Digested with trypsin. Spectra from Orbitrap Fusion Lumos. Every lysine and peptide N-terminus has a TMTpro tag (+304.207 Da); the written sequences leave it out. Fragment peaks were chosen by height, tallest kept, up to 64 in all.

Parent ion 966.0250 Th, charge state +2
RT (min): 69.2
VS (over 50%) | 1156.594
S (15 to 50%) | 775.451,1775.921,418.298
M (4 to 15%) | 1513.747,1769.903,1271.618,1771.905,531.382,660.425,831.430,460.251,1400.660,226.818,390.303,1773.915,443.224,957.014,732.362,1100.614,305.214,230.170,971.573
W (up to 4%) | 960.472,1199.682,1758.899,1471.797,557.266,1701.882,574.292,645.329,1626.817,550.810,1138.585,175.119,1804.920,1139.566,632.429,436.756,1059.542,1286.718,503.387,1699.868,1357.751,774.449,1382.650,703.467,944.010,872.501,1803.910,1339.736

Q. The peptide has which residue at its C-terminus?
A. Arginine [R].

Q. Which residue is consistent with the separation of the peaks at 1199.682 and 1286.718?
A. The peaks are 87.036 apart, matching serine (S) with residue mass 87.032.

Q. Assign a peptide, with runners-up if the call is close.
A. LLEDPVEVSANPSTR
Estimated confidence: 99%
Lower-ranked matches: none

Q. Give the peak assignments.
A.
- y1, 175.119
- tag ion, 305.214
- a1, 390.303
- b1, 418.298
- y4-NH3, 443.224
- y4, 460.251
- a2, 503.387
- b2, 531.382
- y5-NH3, 557.266
- y5, 574.292
- a3, 632.429
- y6, 645.329
- b3, 660.425
- y7, 732.362
- b4, 775.451
- y8, 831.430
- b5, 872.501
- precursor-H2O++, 957.014
- y9, 960.472
- b6, 971.573
- y10, 1059.542
- b7, 1100.614
- y11-H2O, 1138.585
- y11-NH3, 1139.566
- y11, 1156.594
- b8, 1199.682
- y12, 1271.618
- b9, 1286.718
- b10-H2O, 1339.736
- b10, 1357.751
- y13-H2O, 1382.650
- y13, 1400.660
- b11, 1471.797
- y14, 1513.747

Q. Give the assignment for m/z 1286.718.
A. m/z 1286.718 corresponds to b9, i.e. the first 9 residues (LLEDPVEVS), charge 1+.

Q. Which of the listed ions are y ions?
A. y1, y4, y5, y6, y7, y8, y9, y10, y11, y12, y13 and y14.

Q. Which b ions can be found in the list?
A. b1, b2, b3, b4, b5, b6, b7, b8, b9, b10 and b11.